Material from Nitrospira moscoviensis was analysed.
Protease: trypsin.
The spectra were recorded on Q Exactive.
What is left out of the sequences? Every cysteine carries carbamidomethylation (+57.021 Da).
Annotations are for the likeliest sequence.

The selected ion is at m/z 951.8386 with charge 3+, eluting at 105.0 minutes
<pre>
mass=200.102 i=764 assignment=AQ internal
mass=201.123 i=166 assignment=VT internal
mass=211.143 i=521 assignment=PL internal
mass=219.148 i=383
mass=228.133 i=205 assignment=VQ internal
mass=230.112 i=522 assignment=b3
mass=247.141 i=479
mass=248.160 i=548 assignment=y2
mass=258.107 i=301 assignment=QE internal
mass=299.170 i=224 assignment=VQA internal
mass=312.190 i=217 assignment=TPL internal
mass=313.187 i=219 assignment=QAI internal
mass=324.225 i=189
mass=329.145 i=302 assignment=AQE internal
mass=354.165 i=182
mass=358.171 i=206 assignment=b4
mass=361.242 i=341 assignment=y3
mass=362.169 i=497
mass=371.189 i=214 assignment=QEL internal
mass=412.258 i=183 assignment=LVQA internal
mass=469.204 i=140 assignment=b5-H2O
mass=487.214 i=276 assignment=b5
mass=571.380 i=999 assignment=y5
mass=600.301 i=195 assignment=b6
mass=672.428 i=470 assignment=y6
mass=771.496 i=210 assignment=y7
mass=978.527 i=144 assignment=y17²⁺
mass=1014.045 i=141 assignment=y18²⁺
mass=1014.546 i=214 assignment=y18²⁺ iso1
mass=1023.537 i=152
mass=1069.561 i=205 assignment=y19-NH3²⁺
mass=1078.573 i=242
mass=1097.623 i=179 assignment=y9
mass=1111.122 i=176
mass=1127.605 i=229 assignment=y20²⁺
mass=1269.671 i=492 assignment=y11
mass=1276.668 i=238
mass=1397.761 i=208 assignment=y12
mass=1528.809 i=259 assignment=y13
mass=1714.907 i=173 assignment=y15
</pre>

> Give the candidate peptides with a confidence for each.
SAAQELVQAIQSVMKGDYYVTPLITK
Confidence: 99%

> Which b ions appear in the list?
b3, b4, b5 and b6.

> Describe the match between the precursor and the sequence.
The computed m/z is 951.8404; the error is therefore -1.9 ppm.